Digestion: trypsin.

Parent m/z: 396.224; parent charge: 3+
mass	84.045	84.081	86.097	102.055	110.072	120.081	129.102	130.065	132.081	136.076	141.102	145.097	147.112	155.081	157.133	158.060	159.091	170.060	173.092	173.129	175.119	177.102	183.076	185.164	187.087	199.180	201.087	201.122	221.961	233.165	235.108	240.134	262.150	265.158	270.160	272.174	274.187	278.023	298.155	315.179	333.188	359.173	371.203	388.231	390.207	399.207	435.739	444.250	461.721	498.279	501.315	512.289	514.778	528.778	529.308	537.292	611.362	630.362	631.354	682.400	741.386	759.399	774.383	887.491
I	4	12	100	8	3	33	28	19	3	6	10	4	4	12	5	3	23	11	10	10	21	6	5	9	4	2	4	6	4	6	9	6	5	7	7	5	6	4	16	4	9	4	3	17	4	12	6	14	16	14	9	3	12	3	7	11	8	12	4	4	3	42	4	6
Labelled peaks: 175.12: y1 +R, 274.19: y2 +V, 388.23: y3 +N, 501.32: y4 +I, 630.36: y5 +E, 759.40: y6 +E, 887.49: y7 +K, 444.25: y7++, 537.29: y8++ +W, 371.20: y3-NH3, 741.39: y6-H2O, 435.74: y7-NH3++, 528.78: y8-NH3++, 272.17: a2, 315.18: int WK, 84.05: imm. E-H2O, 84.08: imm. K-NH3, 86.10: imm. L/I, 102.06: imm. E, 159.09: imm. W
Suggested sequence: LWKEEINVR (confidence 0.99)
Mods: none
Molecular formula: C54H87N15O15
Intensity explained: 46%
Bonds covered: 8 of 8
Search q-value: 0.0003
Observed mass: 1185.650 Da